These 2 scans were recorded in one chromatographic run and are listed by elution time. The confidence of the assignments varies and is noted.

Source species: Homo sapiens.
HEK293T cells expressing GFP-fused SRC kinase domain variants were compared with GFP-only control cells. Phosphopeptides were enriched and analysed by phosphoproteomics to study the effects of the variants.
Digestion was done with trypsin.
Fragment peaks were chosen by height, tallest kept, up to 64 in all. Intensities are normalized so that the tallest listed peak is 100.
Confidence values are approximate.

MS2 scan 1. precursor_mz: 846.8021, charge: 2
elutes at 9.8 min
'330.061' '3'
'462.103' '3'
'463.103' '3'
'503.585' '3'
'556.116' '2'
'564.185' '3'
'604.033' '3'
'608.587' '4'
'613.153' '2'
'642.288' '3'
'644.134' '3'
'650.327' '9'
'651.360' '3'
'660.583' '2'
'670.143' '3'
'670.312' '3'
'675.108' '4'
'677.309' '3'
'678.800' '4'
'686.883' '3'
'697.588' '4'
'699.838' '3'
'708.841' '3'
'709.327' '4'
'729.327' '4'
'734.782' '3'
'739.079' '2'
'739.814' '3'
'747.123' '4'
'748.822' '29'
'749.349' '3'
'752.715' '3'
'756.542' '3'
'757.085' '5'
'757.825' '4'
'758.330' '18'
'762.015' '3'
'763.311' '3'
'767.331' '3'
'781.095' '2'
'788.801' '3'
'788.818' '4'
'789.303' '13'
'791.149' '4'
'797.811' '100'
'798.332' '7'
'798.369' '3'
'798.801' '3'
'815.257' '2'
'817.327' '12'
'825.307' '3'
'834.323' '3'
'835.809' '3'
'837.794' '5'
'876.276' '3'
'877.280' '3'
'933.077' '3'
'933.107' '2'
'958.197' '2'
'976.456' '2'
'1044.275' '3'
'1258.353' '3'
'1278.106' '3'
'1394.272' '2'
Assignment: S(ph)GS(ph)RGRDS(ph)PYQSR
Confidence: doubtful
Peaks accounted for: y(5) (650.327) | y(6) +S(ph) (817.327) | y(11)++ (734.782) | y(12)++ +G (763.311) | b(7) (876.276) | y(10)-H2O++ (642.288) | prec-H3PO4++ (797.811) | prec-H2O++ (837.794) | b(7) 13C (877.280)

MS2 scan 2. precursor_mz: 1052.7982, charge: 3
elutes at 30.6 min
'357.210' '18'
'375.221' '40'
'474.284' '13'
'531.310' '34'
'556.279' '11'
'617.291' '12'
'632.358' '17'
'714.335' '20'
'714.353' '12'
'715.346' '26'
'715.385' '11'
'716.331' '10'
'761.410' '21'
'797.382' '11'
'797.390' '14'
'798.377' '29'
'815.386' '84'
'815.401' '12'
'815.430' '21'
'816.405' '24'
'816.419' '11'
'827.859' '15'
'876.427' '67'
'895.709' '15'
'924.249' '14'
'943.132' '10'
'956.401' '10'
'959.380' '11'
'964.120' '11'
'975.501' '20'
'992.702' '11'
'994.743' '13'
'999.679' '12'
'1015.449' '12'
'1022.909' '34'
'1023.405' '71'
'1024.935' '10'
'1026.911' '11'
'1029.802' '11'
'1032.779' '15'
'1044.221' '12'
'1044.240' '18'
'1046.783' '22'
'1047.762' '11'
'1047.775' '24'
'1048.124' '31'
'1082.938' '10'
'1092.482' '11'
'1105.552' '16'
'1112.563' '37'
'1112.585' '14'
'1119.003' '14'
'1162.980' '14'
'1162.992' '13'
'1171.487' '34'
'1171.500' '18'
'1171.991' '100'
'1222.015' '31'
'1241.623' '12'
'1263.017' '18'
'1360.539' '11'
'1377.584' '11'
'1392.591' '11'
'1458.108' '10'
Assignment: IQENTQTPTVQEES(ph)EEEEVDETGVEVK
Confidence: fairly confident
Chemical formula: C126H203N32O60P
Calculated mass: 3155.3555 Da
Share of listed intensity explained: 47%
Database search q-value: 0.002
Peaks accounted for: y(3) +EVK (375.221) | y(4) +V (474.284) | y(5) +G (531.310) | y(6) +T (632.358) | y(7) +E (761.410) | y(8) +D (876.427) | y(9) +V (975.501) | y(11)++ +EE (617.291) | y(17)++ (1022.909) | y(20)++ +PTV (1171.500) | y(21)++ +T (1222.015) | y(25)++ (1458.108) | b(6) (714.335) | b(7) +T (815.386) | b(10) +PTV (1112.563) | y(3)-H2O (357.210) | y(20)-NH3++ (1162.980) | b(7)-H2O (797.382) | b(7)-NH3 (798.377) | prec-H2O+++ (1046.783) | y(17)++ 13C (1023.405)